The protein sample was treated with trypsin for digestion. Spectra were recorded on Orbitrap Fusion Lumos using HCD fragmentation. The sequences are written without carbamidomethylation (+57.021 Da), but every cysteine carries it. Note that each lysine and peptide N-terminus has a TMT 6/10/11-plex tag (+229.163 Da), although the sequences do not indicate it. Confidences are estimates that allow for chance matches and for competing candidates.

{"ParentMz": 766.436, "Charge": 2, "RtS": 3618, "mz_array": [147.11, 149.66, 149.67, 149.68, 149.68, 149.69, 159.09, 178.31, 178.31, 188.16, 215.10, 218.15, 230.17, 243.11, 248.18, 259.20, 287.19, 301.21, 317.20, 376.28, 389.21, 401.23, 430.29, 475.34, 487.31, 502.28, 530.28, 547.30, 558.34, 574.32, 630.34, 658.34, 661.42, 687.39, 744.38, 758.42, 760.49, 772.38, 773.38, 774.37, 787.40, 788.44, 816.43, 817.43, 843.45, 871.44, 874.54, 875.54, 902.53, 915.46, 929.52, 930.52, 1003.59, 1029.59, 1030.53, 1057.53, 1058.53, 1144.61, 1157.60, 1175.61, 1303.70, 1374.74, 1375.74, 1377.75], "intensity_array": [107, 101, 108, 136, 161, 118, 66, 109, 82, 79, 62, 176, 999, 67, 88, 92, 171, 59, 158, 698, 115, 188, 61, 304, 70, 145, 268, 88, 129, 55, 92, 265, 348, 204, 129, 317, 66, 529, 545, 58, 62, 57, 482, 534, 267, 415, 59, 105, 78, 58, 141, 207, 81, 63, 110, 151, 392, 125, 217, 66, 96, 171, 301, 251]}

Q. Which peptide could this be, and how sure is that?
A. GNEQNVWVK, probability 99%

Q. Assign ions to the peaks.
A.
* 159.09 = W immonium
* 230.17 = intact tag
* 259.20 = a1
* 287.19 = b1
* 376.28 = y1
* 401.23 = b2
* 475.34 = y2
* 502.28 = a3
* 530.28 = b3
* 630.34 = a4
* 658.34 = b4
* 661.42 = y3
* 744.38 = a5
* 760.49 = y4
* 772.38 = b5
* 843.45 = a6
* 871.44 = b6
* 874.54 = y5
* 1057.53 = b7

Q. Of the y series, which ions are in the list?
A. y1, y2, y3, y4 and y5.